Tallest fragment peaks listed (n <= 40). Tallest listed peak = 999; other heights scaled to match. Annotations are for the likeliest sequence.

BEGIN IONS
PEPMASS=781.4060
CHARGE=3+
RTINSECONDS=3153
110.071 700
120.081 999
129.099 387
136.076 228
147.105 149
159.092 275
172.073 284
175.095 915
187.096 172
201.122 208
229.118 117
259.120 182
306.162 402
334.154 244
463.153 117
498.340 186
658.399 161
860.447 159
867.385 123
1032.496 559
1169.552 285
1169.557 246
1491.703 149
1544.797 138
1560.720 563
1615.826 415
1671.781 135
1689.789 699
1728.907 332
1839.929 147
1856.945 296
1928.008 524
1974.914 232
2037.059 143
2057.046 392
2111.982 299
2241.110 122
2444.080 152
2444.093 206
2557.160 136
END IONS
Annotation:
y14	1544.797
y15	1615.826
y16	1728.907
y18	1928.008
y19	2057.046
b2	172.073
y2-NH3	201.122
y17-NH3	1839.929
Best candidate: GNLEAQIAEAEERGELAVKDAK with an M+1 precursor (confidence 0.80); other (confidence 0.20)
Observed mass: 2341.196 Da (M+1 peak)

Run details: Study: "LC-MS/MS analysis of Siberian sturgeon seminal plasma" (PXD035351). Source organism: Acipenser baerii. Sample details: material: seminal plasma; treatment: LH-RH injection. Proteolysis was carried out with trypsin. Instrument = Orbitrap Exploris 480.